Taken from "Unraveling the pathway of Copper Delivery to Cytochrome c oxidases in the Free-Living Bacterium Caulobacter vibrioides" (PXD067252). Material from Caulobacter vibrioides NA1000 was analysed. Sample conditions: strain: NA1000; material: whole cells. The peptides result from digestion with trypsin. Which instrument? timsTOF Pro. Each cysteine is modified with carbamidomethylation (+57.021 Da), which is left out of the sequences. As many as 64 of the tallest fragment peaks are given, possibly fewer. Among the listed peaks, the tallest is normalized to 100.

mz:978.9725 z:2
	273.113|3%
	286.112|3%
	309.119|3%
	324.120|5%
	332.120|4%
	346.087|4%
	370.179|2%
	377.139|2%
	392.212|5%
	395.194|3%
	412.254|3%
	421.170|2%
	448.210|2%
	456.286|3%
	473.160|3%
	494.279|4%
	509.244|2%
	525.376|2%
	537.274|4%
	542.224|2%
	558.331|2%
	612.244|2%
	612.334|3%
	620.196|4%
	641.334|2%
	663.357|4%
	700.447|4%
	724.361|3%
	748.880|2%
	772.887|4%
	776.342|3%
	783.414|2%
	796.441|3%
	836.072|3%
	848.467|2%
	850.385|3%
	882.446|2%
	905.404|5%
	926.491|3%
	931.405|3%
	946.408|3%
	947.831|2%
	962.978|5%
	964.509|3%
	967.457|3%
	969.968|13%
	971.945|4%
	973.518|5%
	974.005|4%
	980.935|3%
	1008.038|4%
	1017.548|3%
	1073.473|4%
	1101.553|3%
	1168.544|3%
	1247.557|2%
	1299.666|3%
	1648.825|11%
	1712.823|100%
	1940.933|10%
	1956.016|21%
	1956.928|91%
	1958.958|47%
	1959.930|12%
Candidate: no peptide assigned